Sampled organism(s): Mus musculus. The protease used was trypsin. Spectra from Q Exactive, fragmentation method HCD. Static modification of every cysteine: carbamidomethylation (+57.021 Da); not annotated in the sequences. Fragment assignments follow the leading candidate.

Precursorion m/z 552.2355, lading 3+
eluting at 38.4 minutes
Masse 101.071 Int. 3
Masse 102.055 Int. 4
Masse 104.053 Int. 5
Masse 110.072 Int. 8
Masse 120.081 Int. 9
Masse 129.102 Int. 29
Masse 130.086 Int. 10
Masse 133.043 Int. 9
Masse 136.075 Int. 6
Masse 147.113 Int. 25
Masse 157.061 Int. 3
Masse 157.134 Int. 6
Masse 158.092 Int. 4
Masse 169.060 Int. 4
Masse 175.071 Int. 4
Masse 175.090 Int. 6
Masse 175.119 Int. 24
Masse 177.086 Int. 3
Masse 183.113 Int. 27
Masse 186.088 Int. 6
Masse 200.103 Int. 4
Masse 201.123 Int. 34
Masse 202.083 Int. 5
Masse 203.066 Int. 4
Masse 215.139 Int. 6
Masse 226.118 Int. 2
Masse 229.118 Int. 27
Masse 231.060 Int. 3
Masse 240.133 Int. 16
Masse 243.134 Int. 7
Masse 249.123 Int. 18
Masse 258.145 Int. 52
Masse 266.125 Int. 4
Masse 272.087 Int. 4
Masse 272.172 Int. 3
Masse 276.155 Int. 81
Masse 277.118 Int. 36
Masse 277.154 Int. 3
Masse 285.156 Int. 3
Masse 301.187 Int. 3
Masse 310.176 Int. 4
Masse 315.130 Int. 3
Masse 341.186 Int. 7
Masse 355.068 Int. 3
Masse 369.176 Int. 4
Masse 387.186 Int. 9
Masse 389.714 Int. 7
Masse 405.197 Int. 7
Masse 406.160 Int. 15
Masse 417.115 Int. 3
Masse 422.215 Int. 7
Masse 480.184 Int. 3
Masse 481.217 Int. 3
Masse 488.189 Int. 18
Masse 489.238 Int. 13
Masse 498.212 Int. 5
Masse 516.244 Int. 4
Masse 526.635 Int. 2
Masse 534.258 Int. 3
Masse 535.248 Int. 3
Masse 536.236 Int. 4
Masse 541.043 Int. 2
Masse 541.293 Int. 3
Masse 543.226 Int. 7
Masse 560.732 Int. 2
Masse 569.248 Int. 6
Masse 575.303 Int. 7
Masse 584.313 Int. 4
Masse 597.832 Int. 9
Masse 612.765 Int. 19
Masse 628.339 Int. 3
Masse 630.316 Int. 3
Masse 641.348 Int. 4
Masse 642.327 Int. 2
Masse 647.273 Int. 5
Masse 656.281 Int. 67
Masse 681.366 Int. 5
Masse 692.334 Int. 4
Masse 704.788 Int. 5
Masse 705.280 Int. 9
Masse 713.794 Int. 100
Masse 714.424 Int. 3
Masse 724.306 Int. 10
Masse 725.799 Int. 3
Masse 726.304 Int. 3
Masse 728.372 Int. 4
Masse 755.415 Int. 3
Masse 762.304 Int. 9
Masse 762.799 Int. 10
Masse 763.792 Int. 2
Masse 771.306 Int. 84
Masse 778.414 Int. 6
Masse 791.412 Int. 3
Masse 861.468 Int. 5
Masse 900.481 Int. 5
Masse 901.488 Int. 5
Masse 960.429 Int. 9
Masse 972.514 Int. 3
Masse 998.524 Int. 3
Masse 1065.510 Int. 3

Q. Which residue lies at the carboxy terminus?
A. Arginine, symbol R.

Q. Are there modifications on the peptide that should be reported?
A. No, none to report.

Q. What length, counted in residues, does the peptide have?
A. Number of residues: 13.

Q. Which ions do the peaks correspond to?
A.
175.119  y1 +R
498.212  y3 +CY
724.306  y5 +PE
489.238  y7^2 +PR
569.248  y8^2 +C
612.765  y9^2 +S
656.281  y10^2 +S
713.794  y11^2 +D
771.306  y12^2 +D
229.118  b2 +LD
158.092  y1-17
960.429  y7-17
560.732  y8-17^2
647.273  y10-18^2
704.788  y11-18^2
705.280  y11-17^2
762.304  y12-18^2
762.799  y12-17^2
201.123  a2
157.061  internal SS-18
175.071  internal SS
203.066  internal DS
231.060  internal DD
102.055  immonium E
133.043  immonium C(cam)
136.075  immonium Y

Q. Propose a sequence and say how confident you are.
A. LDDSSCPRPECYR - almost certain, 99%

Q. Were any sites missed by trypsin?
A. Zero.

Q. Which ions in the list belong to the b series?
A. b2.